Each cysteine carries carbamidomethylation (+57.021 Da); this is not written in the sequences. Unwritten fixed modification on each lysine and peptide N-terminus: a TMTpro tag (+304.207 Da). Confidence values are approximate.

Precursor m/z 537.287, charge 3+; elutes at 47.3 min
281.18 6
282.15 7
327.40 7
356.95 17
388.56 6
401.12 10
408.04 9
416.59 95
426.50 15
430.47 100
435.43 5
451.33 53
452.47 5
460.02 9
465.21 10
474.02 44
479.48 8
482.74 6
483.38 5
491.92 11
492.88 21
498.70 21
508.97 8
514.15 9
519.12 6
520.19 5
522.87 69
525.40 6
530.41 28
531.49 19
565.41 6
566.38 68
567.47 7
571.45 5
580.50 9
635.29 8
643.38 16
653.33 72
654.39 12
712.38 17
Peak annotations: 451.33 y1 +K; 566.38 y2 +D; 653.33 y3 +S; 327.40 y3^2; 401.12 y4^2 +F; 530.41 b2 +PQ; 643.38 b3 +L; 479.48 b5^2 +S(ph)F; 522.87 b6^2 +S; 580.50 b7^2 +D; 635.29 y3-H2O; 435.43 y5-H3PO4^2; 491.92 y6-H3PO4^2; 712.38 b4-H3PO4; 356.95 b4-H3PO4^2; 430.47 b5-H3PO4^2; 474.02 b6-H3PO4^2; 452.47 y1 M+1; 567.47 y2 M+1; 654.39 y3 M+1
Best hit: PQLS(ph)FSDK (0.98)
Mods: phosphorylation on S4 | Chemical formula: C57[13C]14H115N12[15N]4O23P | Monoisotopic mass: 1608.8410 Da | Matched intensity: 67% | Bonds covered: 6 of 7 | Protein match: Protein kinase C delta type (Prkcd, P28867) | Position in protein: 640-647 | Organism: Mus musculus | Measured neutral mass: 1608.839 Da | Order not fixed by the main ion series: P1-Q2

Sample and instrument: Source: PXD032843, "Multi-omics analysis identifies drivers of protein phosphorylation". Origin (species): Mus musculus. Cleavage enzyme: Lys-C. The method of fragmentation was CID. MS2 resolution: low (0.5 m/z tolerance).